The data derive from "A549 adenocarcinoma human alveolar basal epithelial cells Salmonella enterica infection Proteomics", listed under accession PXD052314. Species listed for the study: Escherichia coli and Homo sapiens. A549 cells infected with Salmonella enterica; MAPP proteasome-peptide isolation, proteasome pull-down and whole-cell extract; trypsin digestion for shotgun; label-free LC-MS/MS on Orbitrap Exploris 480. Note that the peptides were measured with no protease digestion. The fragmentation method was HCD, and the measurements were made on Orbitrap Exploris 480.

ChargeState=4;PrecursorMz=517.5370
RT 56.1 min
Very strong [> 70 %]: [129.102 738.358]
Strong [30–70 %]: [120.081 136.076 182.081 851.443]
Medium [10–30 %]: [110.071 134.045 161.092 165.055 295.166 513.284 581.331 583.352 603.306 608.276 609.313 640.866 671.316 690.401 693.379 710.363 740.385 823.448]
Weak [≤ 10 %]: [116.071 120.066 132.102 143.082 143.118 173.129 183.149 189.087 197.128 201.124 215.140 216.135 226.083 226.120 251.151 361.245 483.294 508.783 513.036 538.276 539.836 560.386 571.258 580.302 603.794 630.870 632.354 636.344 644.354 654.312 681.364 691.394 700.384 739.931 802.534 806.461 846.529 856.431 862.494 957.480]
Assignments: 120.07: y1; 361.25: y3; 483.29: y8^2+; 539.84: y9^2+; 583.35: y10^2+; 640.87: y11^2+; 690.40: y12^2+; 739.93: y13^2+; 215.14: y2-H2O; 632.35: y11-NH3^2+; 226.08: b2-NH3; 671.32: b6-NH3; 513.04: prec-H2O^4+; 513.28: prec-NH3^4+; 136.08: Y immonium
Candidates:
1. QNMSKVVDSLYNKAKKLT	0.99
Formula: C90H155N25O28S; Calculated mass: 2066.1194 Da; Mass error: -0.2 ppm; Intensity explained: 20%; Bonds covered: 8 of 17; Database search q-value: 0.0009; Observed mass: 2066.119 Da